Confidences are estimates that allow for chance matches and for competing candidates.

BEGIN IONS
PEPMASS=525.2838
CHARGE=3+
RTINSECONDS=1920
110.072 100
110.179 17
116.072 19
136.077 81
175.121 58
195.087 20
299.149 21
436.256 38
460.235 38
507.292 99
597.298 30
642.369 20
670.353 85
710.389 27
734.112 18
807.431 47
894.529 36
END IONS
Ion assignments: 110.07 imm(H) | 136.08 imm(Y) | 175.12 y1 | 195.09 int. HG | 299.15 y5^2 | 436.26 b1 | 460.24 y4 | 507.29 b2 | 597.30 y5 | 642.37 a3 | 670.35 b3 | 710.39 y6 | 807.43 y7
Best match: (tmtpro)-MAYPPLHGPMR
Confidence in the match: secure
PTMs: a TMTpro tag on the N-terminus
Calculated mass: 1572.8230 Da
Error: +4.2 ppm
Explained intensity: 88%
Cleavages seen: 8 of 10
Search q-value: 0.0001
Species: Mus musculus
Measured neutral mass: 1572.830 Da
Order not fixed by the main ion series: G8-M10

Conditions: The material is from Mus musculus. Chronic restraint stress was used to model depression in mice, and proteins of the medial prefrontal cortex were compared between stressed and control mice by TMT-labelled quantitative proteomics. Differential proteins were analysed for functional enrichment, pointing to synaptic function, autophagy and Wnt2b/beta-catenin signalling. Conditions of this sample: material: medial prefrontal cortex. The digestion used trypsin. Run on Orbitrap Fusion Lumos.